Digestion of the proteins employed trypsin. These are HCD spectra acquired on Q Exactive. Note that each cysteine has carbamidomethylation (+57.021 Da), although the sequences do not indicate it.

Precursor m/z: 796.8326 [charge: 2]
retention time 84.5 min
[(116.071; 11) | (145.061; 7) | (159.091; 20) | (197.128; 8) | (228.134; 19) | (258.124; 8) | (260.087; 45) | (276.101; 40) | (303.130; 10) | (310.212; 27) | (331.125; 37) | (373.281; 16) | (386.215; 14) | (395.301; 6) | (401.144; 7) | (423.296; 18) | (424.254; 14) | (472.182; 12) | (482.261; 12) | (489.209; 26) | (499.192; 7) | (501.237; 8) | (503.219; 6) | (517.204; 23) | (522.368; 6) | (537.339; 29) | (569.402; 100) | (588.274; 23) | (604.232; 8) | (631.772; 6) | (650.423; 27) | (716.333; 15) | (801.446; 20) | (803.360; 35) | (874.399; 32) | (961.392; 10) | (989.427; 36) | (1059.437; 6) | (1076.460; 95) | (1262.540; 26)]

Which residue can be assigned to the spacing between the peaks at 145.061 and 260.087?
Observed 115.026, residue mass 115.027, matched to aspartate (D).

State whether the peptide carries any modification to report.
No, none.

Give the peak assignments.
mz,ion
116.071,y1
386.215,y3
501.237,y4
588.274,y5
716.333,y6
803.360,y7
874.399,y8
989.427,y9
1076.460,y10
1262.540,y11
631.772,y11^2
145.061,b2
260.087,b3
331.125,b4
517.204,b5
604.232,b6
1059.437,y10-NH3
499.192,b5-H2O
303.130,a4
489.209,a5
258.124,AW internal
159.091,W immonium

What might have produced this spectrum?
#1 SGDAWSDASQSDRNP: 0.99

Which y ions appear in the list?
y1, y3, y4, y5, y6, y7, y8, y9, y10 and y11.

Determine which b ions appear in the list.
b2, b3, b4, b5 and b6.

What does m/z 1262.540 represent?
Assignment for m/z 1262.540: y11, i.e. the last 11 residues (WSDASQSDRNP), charge 1+.